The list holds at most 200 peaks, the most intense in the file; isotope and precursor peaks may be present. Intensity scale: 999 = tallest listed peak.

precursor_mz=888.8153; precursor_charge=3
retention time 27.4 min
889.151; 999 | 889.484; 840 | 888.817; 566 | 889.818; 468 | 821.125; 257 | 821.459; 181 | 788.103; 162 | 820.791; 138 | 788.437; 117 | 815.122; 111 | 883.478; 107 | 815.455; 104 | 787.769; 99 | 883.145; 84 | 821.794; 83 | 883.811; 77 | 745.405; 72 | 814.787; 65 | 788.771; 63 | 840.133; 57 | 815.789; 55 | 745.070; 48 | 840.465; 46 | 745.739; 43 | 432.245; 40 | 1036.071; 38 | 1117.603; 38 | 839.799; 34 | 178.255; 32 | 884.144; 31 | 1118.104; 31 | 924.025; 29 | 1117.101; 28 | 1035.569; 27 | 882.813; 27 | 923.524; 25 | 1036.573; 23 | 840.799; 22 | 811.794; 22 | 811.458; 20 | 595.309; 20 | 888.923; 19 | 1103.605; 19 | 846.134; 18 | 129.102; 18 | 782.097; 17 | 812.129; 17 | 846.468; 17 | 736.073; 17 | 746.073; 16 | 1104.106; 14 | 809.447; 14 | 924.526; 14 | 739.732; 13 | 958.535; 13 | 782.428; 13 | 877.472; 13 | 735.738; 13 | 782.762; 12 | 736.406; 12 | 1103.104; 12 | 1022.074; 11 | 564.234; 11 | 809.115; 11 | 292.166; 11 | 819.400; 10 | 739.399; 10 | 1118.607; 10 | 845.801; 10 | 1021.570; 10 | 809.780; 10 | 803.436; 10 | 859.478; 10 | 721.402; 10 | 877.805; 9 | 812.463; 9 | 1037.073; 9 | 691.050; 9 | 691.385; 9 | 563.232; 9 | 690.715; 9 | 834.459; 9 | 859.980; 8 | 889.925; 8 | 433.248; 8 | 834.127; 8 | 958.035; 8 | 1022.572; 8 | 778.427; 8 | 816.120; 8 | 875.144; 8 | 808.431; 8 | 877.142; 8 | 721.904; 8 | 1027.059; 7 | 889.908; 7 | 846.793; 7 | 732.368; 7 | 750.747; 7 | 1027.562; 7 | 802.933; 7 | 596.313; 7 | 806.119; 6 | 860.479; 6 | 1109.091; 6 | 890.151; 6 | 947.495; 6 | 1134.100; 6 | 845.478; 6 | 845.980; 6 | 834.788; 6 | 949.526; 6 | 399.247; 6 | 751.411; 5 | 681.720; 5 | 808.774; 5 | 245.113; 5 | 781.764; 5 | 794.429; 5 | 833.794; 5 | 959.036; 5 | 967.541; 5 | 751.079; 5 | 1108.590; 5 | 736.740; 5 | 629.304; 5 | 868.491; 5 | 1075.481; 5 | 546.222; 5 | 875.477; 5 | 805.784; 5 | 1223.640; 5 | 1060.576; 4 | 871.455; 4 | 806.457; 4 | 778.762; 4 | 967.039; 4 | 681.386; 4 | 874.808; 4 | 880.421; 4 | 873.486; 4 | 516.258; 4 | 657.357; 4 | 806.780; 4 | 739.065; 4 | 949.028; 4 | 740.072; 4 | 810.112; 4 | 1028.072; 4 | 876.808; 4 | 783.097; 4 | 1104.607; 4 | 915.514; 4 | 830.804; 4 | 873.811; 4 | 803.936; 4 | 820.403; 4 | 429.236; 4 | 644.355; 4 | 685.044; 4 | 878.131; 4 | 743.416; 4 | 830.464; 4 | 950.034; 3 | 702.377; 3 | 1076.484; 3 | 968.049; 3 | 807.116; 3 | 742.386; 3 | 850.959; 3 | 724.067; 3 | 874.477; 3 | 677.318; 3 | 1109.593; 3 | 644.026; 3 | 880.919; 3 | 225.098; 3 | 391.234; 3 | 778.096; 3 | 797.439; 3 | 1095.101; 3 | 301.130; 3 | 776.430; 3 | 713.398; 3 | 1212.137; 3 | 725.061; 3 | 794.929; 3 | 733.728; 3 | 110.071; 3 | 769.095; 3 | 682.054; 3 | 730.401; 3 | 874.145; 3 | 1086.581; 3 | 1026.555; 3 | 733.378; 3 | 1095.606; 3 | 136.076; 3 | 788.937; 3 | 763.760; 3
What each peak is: 110.071: Imm-H | 136.076: Imm-Y | 391.234: internal YKV | 399.247: b3 | 429.236: b8++ | 432.245: y4 | 433.248: y4 13C | 516.258: internal KSHY | 595.309: y5 | 596.313: y5 13C | 657.357: b12++ | 721.402: b13++ | 721.904: b13++ 13C | 732.368: y6 | 733.378: y6 13C | 802.933: b14++ | 803.436: b14++ 13C | 803.936: b14++ 13C2 | 819.400: y7 | 820.403: y7 13C | 850.959: b15-NH3++ | 859.478: b15++ | 859.980: b15++ 13C | 860.479: b15++ 13C2 | 882.813: p-H2O+++ | 883.145: p-NH3+++ | 883.478: p-NH3+++ 13C | 883.811: p-NH3+++ 13C2 | 884.144: p-NH3+++ 13C3 | 888.817: p+++ | 889.151: p+++ 13C | 889.484: p+++ 13C2 | 889.818: p+++ 13C3 | 923.524: b16++ | 924.025: b16++ 13C | 924.526: b16++ 13C2 | 947.495: y8 | 958.035: b17-H2O++ | 958.535: b17-NH3++ | 959.036: b17-NH3++ 13C | 967.039: b17++ | 967.541: b17++ 13C | 968.049: b17++ 13C2 | 1026.555: b18-H2O++ | 1027.059: b18-NH3++ | 1027.562: b18-NH3++ 13C | 1028.072: b18-NH3++ 13C2 | 1035.569: b18++ | 1036.071: b18++ 13C | 1036.573: b18++ 13C2 | 1037.073: b18++ 13C3 | 1060.576: y9 | 1108.590: b19-NH3++ | 1109.091: b19-NH3++ 13C | 1109.593: b19-NH3++ 13C2 | 1117.101: b19++ | 1117.603: b19++ 13C | 1118.104: b19++ 13C2 | 1118.607: b19++ 13C3 | 1223.640: y10
Possible peptides: {"KNRAGSSRQSIQKYIKSHYKVGE": "90%"}
Modifications: none | Theoretical neutral mass: 2663.4256 Da | Precursor mass error: -0.6 ppm | Explained intensity: 59% | Cleavages seen: 10 of 22 | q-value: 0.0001 | Taxon: Homo sapiens | Residues whose order the peaks leave open: K1-R3, A4-R8, Q9-Q12, K20-E23

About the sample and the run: The sample was taken from Homo sapiens. Conditions of this sample: material: cell lysate affinity pull-down; extract: anti-HA pull-down. Digestion was done with Glu-C. Precursors were fragmented using HCD; instrument: Orbitrap Fusion Lumos.